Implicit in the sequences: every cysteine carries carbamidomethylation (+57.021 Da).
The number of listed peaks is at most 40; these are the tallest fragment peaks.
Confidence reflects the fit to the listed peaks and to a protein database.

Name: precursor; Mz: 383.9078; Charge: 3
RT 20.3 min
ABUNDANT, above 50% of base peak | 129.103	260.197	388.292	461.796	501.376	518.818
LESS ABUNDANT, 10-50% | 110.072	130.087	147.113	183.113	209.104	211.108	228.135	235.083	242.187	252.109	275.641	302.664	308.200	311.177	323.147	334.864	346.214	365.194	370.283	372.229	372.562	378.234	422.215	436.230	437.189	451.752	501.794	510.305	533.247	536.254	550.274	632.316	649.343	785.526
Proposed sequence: LNHANVIKLK
Match probability: 99%
Error: -1.2 ppm; Explained intensity: 86%; Precursor neutral mass: 1148.702 Da
Interpreted peaks:
* 110.07 = H immonium
* 129.10 = y(1)-H2O
* 130.09 = y(1)-NH3
* 147.11 = y(1)
* 209.10 = internal-HA
* 211.11 = b(2)-NH3
* 228.14 = b(2)
* 242.19 = y(2)-H2O
* 252.11 = internal-NH
* 260.20 = y(2)
* 275.64 = b(5)(2+)
* 308.20 = y(8)(3+)
* 323.15 = internal-NHA
* 346.21 = y(9)(3+)
* 365.19 = b(3)
* 370.28 = y(3)-H2O
* 378.23 = parent-NH3(3+)
* 388.29 = y(3)
* 422.22 = internal-HANV
* 436.23 = b(4)
* 437.19 = internal-NHAN
* 461.80 = y(8)(2+)
* 501.38 = y(4)
* 510.31 = y(9)-NH3(2+)
* 518.82 = y(9)(2+)
* 533.25 = b(5)-NH3
* 550.27 = b(5)
* 632.32 = b(6)-NH3
* 649.34 = b(6)
* 785.53 = y(7)

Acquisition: Conditions of this sample: run type: standard. Fragmentation: HCD. Sample: chemically synthesised peptides.